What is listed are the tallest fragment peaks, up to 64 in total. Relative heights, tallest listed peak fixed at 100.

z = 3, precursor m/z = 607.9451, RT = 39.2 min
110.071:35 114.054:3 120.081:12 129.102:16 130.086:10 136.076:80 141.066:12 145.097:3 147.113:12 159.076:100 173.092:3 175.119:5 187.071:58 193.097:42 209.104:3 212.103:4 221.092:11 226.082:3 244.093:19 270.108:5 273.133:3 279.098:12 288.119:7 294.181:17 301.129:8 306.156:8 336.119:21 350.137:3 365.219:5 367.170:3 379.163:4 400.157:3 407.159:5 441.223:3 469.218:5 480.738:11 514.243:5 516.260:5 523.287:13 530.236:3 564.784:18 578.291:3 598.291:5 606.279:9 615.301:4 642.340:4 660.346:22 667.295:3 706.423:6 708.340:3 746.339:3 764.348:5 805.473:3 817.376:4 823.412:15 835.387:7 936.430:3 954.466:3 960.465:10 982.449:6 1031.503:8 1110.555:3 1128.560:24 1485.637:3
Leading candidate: DAGYDATPAHYHGTAFK (0.99)
PTMs: none | Mass error: +0.9 ppm | Share of listed intensity explained: 88% | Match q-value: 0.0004 | From protein: tRNA (guanine(26)-N(2))-dimethyltransferase (trm1, A0A8T5BYL4) | Protein positions: 341-357 | Organism: Haloferax volcanii | Residues whose order the peaks leave open: D1-A2, D5-A6, G13-T14
Annotation: 147.113 is y1 +K | 294.181 is y2 +F | 365.219 is y3 +A | 523.287 is y5 +GT | 660.346 is y6 +H | 823.412 is y7 +Y | 960.465 is y8 +H | 480.738 is y8 2+ | 1031.503 is y9 +A | 516.260 is y9 2+ | 1128.560 is y10 +P | 564.784 is y10 2+ | 615.301 is y11 2+ +T | 708.340 is y13 2+ +DA | 187.071 is b2 +DA | 244.093 is b3 +G | 407.159 is b4 +Y | 129.102 is y1-H2O | 130.086 is y1-NH3 | 642.340 is y6-H2O | 1110.555 is y10-H2O | 226.082 is b3-H2O | 159.076 is a2 | 379.163 is a4 | 145.097 is int. AT-CO | 173.092 is int. AT | 193.097 is int. GY-CO | 209.104 is int. AH | 221.092 is int. GY | 270.108 is int. DAT-H2O | 273.133 is int. HY-CO | 279.098 is int. YD | 288.119 is int. DAT | 301.129 is int. HY | 306.156 is int. PAH | 336.119 is int. GYD | 350.137 is int. YDA | 367.170 is int. HGTA | 469.218 is int. PAHY | 606.279 is int. PAHYH | 110.071 is imm(H) | 120.081 is imm(F) | 136.076 is imm(Y)

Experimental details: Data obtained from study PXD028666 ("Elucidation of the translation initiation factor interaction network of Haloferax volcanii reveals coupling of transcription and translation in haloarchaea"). Taxonomy: Haloferax volcanii. Sample details: material: cytoplasmic extract, nickel affinity eluate; extract: His6-tag co-affinity isolation, tryptic digest. Digest: trypsin. Fragmentation: HCD; instrument: LTQ Orbitrap Velos.